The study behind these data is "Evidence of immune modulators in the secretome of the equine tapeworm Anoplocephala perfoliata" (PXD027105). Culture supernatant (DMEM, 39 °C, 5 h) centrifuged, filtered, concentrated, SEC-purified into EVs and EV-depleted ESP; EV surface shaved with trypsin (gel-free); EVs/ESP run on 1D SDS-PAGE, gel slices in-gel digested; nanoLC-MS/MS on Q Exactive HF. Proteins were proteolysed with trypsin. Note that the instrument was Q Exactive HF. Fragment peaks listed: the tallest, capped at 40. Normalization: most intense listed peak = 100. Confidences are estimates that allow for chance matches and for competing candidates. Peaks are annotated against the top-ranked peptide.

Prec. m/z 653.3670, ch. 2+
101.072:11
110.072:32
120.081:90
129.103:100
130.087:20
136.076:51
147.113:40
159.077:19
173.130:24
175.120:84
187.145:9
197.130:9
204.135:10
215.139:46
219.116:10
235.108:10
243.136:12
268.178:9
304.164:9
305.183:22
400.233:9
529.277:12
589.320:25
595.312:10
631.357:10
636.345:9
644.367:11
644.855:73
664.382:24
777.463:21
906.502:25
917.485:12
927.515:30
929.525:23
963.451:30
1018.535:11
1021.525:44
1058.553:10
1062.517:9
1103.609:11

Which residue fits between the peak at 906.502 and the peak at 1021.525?
Here the gap is 115.023, a match for aspartate (D) with its residue mass of 115.027.

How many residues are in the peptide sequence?
Peptide length = 11 residues.

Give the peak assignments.
* 175.120 = y1
* 664.382 = y6
* 777.463 = y7
* 906.502 = y8
* 1021.525 = y9
* 589.320 = y10++
* 400.233 = b3
* 529.277 = b4
* 917.485 = b8
* 1018.535 = b9
* 268.178 = b2-NH3
* 644.367 = precursor-H2O++
* 644.855 = precursor-NH3++
* 187.145 = internal TI-CO
* 197.130 = internal TI-H2O
* 215.139 = internal TI
* 243.136 = internal EI
* 120.081 = imm(F)

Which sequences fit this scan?
KRDEIGFATIR
Conf.: 0.99
Also possible: none

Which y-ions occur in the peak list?
y1, y6, y7, y8, y9 and y10.